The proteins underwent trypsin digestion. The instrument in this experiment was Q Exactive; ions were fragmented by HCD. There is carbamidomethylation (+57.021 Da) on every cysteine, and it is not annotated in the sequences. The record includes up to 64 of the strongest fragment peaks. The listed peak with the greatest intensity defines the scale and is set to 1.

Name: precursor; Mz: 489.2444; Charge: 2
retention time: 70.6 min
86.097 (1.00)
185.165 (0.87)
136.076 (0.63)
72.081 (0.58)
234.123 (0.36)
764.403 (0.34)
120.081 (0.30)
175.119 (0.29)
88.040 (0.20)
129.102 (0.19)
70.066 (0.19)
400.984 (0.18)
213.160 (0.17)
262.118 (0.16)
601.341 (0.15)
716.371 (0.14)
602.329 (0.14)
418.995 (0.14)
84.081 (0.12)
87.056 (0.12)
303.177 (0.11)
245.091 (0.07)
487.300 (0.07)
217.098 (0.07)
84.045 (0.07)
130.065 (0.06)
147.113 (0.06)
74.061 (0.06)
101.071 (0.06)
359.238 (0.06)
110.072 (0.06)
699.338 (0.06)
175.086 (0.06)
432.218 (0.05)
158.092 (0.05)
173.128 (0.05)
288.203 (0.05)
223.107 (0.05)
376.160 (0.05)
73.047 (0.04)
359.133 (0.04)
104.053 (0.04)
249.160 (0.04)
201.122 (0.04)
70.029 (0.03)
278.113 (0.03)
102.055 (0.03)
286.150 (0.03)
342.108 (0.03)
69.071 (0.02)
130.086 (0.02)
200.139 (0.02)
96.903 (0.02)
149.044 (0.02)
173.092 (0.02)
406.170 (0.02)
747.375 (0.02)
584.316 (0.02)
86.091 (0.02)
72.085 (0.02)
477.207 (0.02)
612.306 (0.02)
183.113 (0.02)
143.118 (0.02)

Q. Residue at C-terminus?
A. It is arginine (R).

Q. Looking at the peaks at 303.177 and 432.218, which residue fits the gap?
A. Taking the difference yields 129.041, in agreement with glutamate (E), residue mass 129.043.

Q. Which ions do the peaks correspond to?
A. y_1 +R at 175.119 | y_2 +Q at 303.177 | y_3 +E at 432.218 | y_5 +LG at 602.329 | y_6 +N at 716.371 | b_2 +NF at 262.118 | b_3 +N at 376.160 | y_1-17 at 158.092 | y_2-17 at 286.150 | y_5-18 at 584.316 | y_6-17 at 699.338 | b_2-17 at 245.091 | b_3-17 at 359.133 | a_1 at 87.056 | a_2 at 234.123 | immonium E-18 at 84.045 | immonium L/I at 86.097 | immonium Q at 101.071 | immonium E at 102.055 | immonium F at 120.081

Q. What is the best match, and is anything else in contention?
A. NFNLGEQR
Conf.: 99%
Competing matches: -

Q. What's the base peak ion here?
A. That's immonium L/I at m/z 86.097, in other words the immonium ion of leucine or isoleucine.

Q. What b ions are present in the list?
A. b2 and b3.

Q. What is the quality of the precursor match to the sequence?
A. Error in ppm: +1.6 (calculated m/z 489.2436).